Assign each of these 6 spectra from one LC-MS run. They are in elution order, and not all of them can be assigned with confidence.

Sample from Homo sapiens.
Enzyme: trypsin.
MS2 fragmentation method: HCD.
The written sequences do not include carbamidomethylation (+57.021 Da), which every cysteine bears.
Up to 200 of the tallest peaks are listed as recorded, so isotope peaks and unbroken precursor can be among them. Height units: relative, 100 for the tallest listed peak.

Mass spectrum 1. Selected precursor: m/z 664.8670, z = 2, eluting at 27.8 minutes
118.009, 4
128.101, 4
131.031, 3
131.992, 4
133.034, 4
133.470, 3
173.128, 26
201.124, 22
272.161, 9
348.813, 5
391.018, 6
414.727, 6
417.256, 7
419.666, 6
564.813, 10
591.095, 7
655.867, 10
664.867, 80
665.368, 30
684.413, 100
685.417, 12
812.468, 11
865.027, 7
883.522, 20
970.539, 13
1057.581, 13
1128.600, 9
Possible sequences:
1) SLASSAQPGLGKGR, 99%
Mods: none | Mass error: -1.0 ppm | Explained intensity: 87%
Peak labels:
417.26  y4
684.41  y7
812.47  y8
883.52  y9
970.54  y10
1057.58  y11
1128.60  y12
564.81  y12++
201.12  b2
272.16  b3
173.13  a2
655.87  p-H2O++
664.87  p++
665.37  p++ isotope
685.42  y7 isotope

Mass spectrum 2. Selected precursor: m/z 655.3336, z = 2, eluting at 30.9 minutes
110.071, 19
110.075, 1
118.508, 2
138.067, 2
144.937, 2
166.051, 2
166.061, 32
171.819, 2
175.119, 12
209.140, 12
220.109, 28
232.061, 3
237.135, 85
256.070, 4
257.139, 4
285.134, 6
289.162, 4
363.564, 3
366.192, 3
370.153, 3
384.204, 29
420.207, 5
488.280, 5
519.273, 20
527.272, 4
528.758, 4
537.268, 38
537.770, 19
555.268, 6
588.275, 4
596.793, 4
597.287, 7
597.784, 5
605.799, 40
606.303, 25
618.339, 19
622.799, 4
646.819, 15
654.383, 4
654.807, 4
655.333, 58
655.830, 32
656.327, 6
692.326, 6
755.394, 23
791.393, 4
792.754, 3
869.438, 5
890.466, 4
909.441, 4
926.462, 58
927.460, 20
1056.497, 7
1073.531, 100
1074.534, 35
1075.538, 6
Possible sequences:
1) VHFGNHVVMNR, 99%
Mods: none | Mass error: +1.3 ppm | Explained intensity: 87%
Peak labels:
175.12  y1
289.16  y2
420.21  y3
519.27  y4
618.34  y5
755.39  y6
869.44  y7
926.46  y8
1073.53  y9
537.27  y9++
605.80  y10++
237.14  b2
384.20  b3
555.27  b5
692.33  b6
791.39  b7
890.47  b8
909.44  y8-NH3
1056.50  y9-NH3
528.76  y9-NH3++
597.29  y10-NH3++
366.19  b3-H2O
209.14  a2
527.27  a5
646.82  p-NH3++
655.33  p++
257.14  int(HF-CO)
285.13  int(HF)
110.07  imm H
537.77  y9++ isotope
597.78  y10-NH3++ isotope
606.30  y10++ isotope
655.83  p++ isotope
656.33  p++ 2nd isotope
927.46  y8 isotope
1074.53  y9 isotope
1075.54  y9 2nd isotope

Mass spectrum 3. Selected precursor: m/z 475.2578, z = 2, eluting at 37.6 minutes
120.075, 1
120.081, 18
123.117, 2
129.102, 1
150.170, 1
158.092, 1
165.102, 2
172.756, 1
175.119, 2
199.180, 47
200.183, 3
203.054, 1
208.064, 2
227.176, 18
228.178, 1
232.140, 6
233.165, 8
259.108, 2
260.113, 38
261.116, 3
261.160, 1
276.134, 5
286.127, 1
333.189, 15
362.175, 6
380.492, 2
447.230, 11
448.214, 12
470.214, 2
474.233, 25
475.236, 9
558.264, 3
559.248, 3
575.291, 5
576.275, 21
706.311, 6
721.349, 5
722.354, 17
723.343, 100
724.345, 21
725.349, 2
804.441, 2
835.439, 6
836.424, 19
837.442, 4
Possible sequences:
1) ILFQN[+0.9840]TGR, 85%
2) ILFQ[+0.9840]NTGR, 10%
Mods: deamidation on N5 | Mass error: -1.9 ppm | Explained intensity: 69%
Peak labels (first sequence):
175.12  y1
232.14  y2
333.19  y3
448.21  y4
576.28  y5
723.34  y6
362.18  y6++
836.42  y7
227.18  b2
158.09  y1-NH3
558.26  y5-H2O
559.25  y5-NH3
706.31  y6-NH3
199.18  a2
233.17  int(LF-CO)
261.16  int(LF)
276.13  int(FQ)
120.08  imm F
200.18  a2 isotope
228.18  b2 isotope
724.35  y6 isotope
725.35  y6 2nd isotope

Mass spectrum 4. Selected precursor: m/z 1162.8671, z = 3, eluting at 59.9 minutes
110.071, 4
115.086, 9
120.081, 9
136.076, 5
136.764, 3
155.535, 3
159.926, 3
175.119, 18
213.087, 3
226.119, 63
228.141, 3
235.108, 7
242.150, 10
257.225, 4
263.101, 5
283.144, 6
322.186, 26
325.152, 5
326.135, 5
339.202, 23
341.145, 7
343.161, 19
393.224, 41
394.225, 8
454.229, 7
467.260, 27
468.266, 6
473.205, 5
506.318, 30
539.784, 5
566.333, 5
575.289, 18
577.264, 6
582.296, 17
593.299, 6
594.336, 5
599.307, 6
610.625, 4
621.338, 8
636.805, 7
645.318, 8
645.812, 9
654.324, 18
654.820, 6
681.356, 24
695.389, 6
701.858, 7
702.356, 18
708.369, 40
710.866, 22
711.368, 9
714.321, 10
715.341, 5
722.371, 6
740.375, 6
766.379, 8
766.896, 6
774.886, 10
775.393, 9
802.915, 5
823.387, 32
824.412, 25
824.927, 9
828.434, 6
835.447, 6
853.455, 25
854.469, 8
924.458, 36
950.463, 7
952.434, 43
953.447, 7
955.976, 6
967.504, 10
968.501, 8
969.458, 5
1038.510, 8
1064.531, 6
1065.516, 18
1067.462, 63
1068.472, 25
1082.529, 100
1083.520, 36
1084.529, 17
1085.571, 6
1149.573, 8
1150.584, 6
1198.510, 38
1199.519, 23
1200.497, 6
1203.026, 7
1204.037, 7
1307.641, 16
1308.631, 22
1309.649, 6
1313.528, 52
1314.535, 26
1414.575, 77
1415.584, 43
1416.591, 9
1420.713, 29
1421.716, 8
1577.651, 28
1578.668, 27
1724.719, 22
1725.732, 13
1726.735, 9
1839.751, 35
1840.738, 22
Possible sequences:
1) GTPIHSFINDPQLQVDFYTDMDEDSDIAFR, 99%
Mods: none | Mass error: +2.1 ppm | Explained intensity: 80%
Peak labels:
175.12  y1
322.19  y2
393.22  y3
506.32  y4
621.34  y5
708.37  y6
823.39  y7
952.43  y8
1067.46  y9
1198.51  y10
1313.53  y11
1414.58  y12
1577.65  y13
1724.72  y14
1839.75  y15
1203.03  y20++
593.30  b6
740.38  b7
853.46  b8
967.50  b9
1082.53  b10
1307.64  b12
654.32  b12++
1420.71  b13
710.87  b13++
774.89  b14++
824.41  b15++
575.29  b6-H2O
722.37  b7-H2O
835.45  b8-H2O
950.46  b9-NH3
1064.53  b10-H2O
1065.52  b10-NH3
645.32  b12-H2O++
645.81  b12-NH3++
701.86  b13-H2O++
702.36  b13-NH3++
766.38  b14-NH3++
213.09  int(DP)
226.12  int(PQ)
235.11  int(SF)
242.15  int(QL)
263.10  int(DF)
339.20  int(PQL)
341.15  int(DPQ)
343.16  int(IND)
454.23  int(DPQL)
467.26  int(PQLQ)
566.33  int(PQLQV)
681.36  int(PQLQVD)
695.39  int(PIHSFI)
110.07  imm H
120.08  imm F
136.08  imm Y
394.23  y3 isotope
468.27  int(PQLQ) isotope
654.82  b12++ isotope
711.37  b13++ isotope
775.39  b14++ isotope
968.50  b9 isotope
1068.47  y9 isotope
1199.52  y10 isotope
1314.54  y11 isotope
1415.58  y12 isotope
1416.59  y12 2nd isotope
1421.72  b13 isotope
1578.67  y13 isotope
1725.73  y14 isotope
1726.74  y14 2nd isotope

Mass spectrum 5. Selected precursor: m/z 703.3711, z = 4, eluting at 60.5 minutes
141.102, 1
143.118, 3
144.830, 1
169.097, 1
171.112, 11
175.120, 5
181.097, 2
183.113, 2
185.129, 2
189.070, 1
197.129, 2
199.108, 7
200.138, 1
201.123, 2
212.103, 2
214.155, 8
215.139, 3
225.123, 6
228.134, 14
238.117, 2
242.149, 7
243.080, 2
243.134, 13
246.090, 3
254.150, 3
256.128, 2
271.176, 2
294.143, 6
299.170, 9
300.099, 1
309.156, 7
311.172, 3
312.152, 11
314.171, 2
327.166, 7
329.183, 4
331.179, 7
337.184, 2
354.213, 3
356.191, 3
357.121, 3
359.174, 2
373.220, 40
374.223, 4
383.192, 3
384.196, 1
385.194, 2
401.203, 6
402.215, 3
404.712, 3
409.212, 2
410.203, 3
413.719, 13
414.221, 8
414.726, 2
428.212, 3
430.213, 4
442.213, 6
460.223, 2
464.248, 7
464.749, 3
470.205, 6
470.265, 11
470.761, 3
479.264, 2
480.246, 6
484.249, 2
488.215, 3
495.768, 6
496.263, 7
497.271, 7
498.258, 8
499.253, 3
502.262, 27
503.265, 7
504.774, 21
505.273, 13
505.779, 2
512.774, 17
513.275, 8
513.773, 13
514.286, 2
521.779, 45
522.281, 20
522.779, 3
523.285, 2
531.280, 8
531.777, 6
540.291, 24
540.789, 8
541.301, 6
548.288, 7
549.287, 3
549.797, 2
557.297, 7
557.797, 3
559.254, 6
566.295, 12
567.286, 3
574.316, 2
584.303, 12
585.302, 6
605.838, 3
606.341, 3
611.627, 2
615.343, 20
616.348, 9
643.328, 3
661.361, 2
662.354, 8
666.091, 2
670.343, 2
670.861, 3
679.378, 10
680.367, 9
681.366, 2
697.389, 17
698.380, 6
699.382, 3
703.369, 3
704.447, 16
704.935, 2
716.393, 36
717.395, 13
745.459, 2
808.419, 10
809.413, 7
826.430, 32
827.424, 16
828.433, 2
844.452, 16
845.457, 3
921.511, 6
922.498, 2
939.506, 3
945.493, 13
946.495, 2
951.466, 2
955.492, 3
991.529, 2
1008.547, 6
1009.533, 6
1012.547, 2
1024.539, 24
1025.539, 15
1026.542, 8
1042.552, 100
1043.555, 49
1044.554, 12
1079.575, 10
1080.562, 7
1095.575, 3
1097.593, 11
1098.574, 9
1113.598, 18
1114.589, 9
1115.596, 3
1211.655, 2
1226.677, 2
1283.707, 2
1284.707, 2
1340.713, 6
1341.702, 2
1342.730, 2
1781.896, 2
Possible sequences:
1) QISPASIELSALEMGGLAPTQTLEPTR, 99%
Mods: none | Mass error: +0.8 ppm | Explained intensity: 76%
Peak labels:
175.12  y1
373.22  y3
502.26  y4
615.34  y5
716.39  y6
844.45  y7
945.49  y8
1042.55  y9
521.78  y9++
1113.60  y10
557.30  y10++
1226.68  y11
1283.71  y12
1340.71  y13
670.86  y13++
242.15  b2
329.18  b3
497.27  b5
584.30  b6
697.39  b7
826.43  b8
939.51  b9
1097.59  b11
356.19  y3-NH3
484.25  y4-H2O
299.17  y5-H2O++
698.38  y6-H2O
413.72  y7-H2O++
464.25  y8-H2O++
1024.54  y9-H2O
512.77  y9-H2O++
1095.58  y10-H2O
548.29  y10-H2O++
662.35  y13-NH3++
225.12  b2-NH3
311.17  b3-H2O
312.15  b3-NH3
409.21  b4-NH3
479.26  b5-H2O
480.25  b5-NH3
566.30  b6-H2O
567.29  b6-NH3
679.38  b7-H2O
680.37  b7-NH3
808.42  b8-H2O
809.41  b8-NH3
921.51  b9-H2O
922.50  b9-NH3
1008.55  b10-H2O
1009.53  b10-NH3
1079.58  b11-H2O
1080.56  b11-NH3
214.16  a2
703.37  p++++
141.10  int(PA-CO)
143.12  int(GL-CO)
169.10  int(PA)
171.11  int(GL)
181.10  int(PT-H2O)
183.11  int(IS-H2O)
185.13  int(AL)
189.07  int(MG)
197.13  int(TL-H2O)
199.11  int(PT)
201.12  int(IS)
215.14  int(TL)
228.13  int(GGL)
238.12  int(SPA-H2O)
243.13  int(IE)
246.09  int(MGG)
256.13  int(SPA)
309.16  int(PTQ-H2O)
314.17  int(ALE)
327.17  int(PTQ)
359.17  int(MGGL)
401.20  int(ASIE)
428.21  int(PTQT)
498.26  int(PASIE)
541.30  int(PTQTL)
670.34  int(PTQTLE)
374.22  y3 isotope
414.22  y7-H2O++ isotope
414.73  y7-H2O++ 2nd isotope
464.75  y8-H2O++ isotope
503.27  y4 isotope
513.28  y9-H2O++ isotope
522.28  y9++ isotope
522.78  y9++ 2nd isotope
523.29  y9++ 3rd isotope
557.80  y10++ isotope
585.30  b6 isotope
616.35  y5 isotope
681.37  b7-NH3 isotope
699.38  y6-H2O isotope
717.40  y6 isotope
845.46  y7 isotope
946.50  y8 isotope
1025.54  y9-H2O isotope
1026.54  y9-H2O 2nd isotope
1043.56  y9 isotope
1044.55  y9 2nd isotope
1284.71  y12 isotope

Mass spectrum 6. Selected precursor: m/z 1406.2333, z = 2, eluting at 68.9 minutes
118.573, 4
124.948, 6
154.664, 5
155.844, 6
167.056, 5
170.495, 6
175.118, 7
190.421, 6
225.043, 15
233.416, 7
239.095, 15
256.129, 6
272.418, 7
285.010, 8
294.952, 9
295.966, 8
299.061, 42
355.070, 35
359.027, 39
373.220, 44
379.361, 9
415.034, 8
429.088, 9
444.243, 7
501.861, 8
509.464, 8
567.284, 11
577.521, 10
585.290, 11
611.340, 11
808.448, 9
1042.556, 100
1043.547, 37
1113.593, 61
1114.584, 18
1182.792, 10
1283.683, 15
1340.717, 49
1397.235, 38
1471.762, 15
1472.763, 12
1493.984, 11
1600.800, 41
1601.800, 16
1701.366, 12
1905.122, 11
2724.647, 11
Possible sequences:
1) QISPASIELSALEMGGLAPTQTLEPTR picked at isotope +1, 75%
2) Q[+0.9840]ISPASIELSALEMGGLAPTQTLEPTR, 10%
Peak labels (first sequence):
175.12  y1
373.22  y3
1042.56  y9
1113.59  y10
1283.68  y12
1340.72  y13
1471.76  y14
1600.80  y15
567.28  b6-NH3
1397.24  p-NH3++
256.13  int(SPA)
444.24  int(TQTL)
611.34  int(PASIEL)
1472.76  y14 isotope
1601.80  y15 isotope